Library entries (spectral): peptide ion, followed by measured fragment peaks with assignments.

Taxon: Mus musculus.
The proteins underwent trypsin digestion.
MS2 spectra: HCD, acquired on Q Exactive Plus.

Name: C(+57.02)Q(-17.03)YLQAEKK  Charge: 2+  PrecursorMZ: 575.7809
[879.493,163] y7
[845.446,47]
[747.308,46] b6
[716.430,329] y6
[647.341,60]
[603.345,310] y5
[586.320,224] y5-NH3
[585.333,132] y5-H2O
[548.217,108] b4
[475.288,275] y4
[462.200,49]
[435.133,534] b3
[407.138,179] a3
[404.251,64] y3
[386.240,77] y3-H2O
[329.145,57] int. QAE
[316.146,56]
[277.155,55] int. YL
[275.208,271] y2
[272.070,474] b2
[260.197,68]
[249.159,105] int. YL-CO
[244.074,120] a2
[242.149,54] int. LQ
[240.134,84]
[227.048,134]
[199.053,83]
[191.118,49]
[175.119,77]
[147.113,238] y1
[136.076,999] imm(Y)
[130.086,139] y1-NH3
[129.102,387] y1-H2O
[129.066,64]
[120.081,61]
[110.072,69]
[101.071,62] imm(Q)
[86.097,268] imm(L/I)
[84.081,221] imm(K-NH3)
[84.045,92] imm(E-H2O)
Confidence in the match: good

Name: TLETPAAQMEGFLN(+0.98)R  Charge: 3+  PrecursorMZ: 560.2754
[995.462,67] y8
[978.436,114] y8-NH3
[867.401,566] y7
[849.417,68]
[736.360,468] y6
[718.350,122] y6-H2O
[613.316,204] b6
[607.318,999] y5
[595.308,129] b6-H2O
[550.298,148] y4
[445.228,116] b4
[403.229,200] y3
[368.193,242] int. PAAQ
[344.180,62] b3
[290.145,129] y2
[261.091,124] int. ME
[251.150,57]
[240.134,177] int. PAA
[229.117,68] int. LN(+0.98)
[227.174,125]
[227.102,70]
[215.138,355] b2
[213.086,62]
[211.143,115]
[201.123,144] int. LN(+0.98)-CO
[200.102,115] int. AQ
[199.180,207]
[197.128,62] b2-H2O
[187.144,799] a2
[183.149,153]
[175.119,728] y1
[169.097,175] int. PA
[158.092,57] y1-NH3
[147.112,113]
[143.118,65]
[141.102,139] int. PA-CO
[136.075,410]
[130.086,128]
[129.102,272]
[120.081,915] imm(F)
Confidence in the match: firm